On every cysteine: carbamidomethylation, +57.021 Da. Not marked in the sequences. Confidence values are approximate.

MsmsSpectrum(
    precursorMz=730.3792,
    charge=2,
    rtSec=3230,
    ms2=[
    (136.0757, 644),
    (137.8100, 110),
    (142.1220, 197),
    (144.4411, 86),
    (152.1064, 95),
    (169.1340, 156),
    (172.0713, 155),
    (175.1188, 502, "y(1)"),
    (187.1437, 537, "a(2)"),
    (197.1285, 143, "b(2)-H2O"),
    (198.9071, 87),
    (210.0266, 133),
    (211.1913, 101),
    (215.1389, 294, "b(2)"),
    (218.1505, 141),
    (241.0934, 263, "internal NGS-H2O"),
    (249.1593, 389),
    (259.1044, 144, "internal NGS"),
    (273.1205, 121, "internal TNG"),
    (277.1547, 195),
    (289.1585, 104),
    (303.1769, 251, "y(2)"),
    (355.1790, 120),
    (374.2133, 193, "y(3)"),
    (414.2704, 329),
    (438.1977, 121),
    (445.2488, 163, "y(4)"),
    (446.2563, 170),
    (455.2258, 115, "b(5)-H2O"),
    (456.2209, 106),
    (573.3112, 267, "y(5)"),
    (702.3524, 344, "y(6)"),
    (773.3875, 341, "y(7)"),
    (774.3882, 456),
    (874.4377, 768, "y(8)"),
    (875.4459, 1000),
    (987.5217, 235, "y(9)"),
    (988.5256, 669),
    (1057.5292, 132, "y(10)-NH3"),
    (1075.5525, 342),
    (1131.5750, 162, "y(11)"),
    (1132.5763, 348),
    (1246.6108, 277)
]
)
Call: LTNGSLTAEQAAQR 99%
Modified residues: none; Precursor error: +0.8 ppm; Bonds covered: 11 of 13; Protein: Uncharacterized protein (LtaPh_2209500, A0A640KGX4); Location: 674-687; Taxon: Leishmania tarentolae; Precursor neutral mass: 1458.744 Da

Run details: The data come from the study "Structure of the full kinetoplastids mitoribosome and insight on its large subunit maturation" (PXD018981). Species listed for the study: Leishmania tarentolae and Trypanosoma cruzi cruzi. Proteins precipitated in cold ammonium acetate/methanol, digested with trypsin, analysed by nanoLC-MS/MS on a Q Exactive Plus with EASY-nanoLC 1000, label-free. Digestion: trypsin.